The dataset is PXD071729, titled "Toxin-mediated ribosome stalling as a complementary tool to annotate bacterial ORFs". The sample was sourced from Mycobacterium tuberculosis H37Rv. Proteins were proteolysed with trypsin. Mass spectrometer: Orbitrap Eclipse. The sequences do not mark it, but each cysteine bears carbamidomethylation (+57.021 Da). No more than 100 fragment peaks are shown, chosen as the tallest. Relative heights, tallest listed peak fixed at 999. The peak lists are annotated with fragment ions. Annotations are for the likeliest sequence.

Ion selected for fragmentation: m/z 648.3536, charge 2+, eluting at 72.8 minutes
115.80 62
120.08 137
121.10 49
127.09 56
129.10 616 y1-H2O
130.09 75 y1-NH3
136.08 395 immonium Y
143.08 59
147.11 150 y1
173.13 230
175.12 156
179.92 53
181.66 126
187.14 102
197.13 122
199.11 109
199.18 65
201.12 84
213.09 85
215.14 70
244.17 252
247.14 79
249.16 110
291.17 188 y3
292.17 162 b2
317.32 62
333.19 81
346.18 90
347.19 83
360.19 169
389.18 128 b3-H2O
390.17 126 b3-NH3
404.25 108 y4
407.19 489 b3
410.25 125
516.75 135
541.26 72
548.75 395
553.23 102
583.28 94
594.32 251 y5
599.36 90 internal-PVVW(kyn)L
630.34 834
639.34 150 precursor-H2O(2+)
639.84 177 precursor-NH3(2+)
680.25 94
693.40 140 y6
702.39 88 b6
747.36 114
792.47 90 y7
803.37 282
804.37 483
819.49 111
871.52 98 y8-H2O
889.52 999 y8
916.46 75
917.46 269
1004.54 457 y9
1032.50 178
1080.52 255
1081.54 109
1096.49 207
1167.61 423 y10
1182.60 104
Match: KYDPVVW(kyn)LGSK - probable, 90%
Modifications: oxidation to kynurenine on W7; Chemical formula: C61H94N14O17; Monoisotopic mass: 1294.6921 Da; Explained intensity: 45%; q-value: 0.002; Order not shown by the fragments: G9-S10